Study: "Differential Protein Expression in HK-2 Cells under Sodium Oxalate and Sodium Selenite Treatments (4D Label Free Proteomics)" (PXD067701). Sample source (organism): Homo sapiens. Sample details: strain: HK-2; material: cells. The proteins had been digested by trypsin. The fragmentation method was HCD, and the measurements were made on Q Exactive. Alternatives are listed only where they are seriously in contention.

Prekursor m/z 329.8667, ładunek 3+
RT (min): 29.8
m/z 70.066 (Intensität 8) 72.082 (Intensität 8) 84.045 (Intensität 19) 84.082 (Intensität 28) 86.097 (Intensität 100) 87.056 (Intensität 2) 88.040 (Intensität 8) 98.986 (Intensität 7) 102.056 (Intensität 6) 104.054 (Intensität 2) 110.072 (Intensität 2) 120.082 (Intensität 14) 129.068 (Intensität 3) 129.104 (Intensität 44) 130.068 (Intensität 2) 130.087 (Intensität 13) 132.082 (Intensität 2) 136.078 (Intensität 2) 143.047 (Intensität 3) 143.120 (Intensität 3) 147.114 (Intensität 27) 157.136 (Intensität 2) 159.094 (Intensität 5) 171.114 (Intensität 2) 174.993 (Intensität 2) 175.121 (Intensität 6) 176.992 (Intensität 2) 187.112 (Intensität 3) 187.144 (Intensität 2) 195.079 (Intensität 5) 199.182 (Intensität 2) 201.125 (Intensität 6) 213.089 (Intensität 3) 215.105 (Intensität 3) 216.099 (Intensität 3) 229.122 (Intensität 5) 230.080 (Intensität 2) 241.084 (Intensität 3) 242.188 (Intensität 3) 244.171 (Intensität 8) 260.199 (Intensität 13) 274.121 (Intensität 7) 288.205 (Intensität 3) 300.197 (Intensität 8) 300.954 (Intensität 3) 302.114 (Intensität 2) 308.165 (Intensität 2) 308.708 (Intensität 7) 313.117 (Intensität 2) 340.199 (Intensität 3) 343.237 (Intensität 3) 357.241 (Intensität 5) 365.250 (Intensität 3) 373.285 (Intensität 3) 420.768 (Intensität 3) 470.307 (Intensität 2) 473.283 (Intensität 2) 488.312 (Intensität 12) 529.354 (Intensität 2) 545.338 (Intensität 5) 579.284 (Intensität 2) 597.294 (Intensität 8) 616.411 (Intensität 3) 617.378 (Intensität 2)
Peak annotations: 147.114 is y1 +K, 260.199 is y2 +L, 373.285 is y3 +L, 187.144 is y3(2+), 488.312 is y4 +D, 616.411 is y5 +K, 308.708 is y5(2+), 365.250 is y6(2+) +L, 129.104 is y1-H2O, 130.087 is y1-NH3, 242.188 is y2-H2O, 470.307 is y4-H2O, 300.197 is y5-NH3(2+), 420.768 is y7-H2O(2+), 241.084 is b2-H2O, 597.294 is b5-H2O, 102.056 is a1, 201.125 is int. DL-CO, 229.122 is int. DL, 84.045 is immonium E-H2O, 84.082 is immonium K-NH3, 86.097 is immonium L/I, 88.040 is immonium D
Assignment: EELKDLLK [0.99]
Modifications: none
Chemical formula: C44H78N10O15
Monoisotopic mass: 986.5648 Da
Matched intensity: 69%
Bond coverage: 6 of 7
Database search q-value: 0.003
Measured neutral mass: 986.578 Da
Peptide ends: one end was not made by the enzyme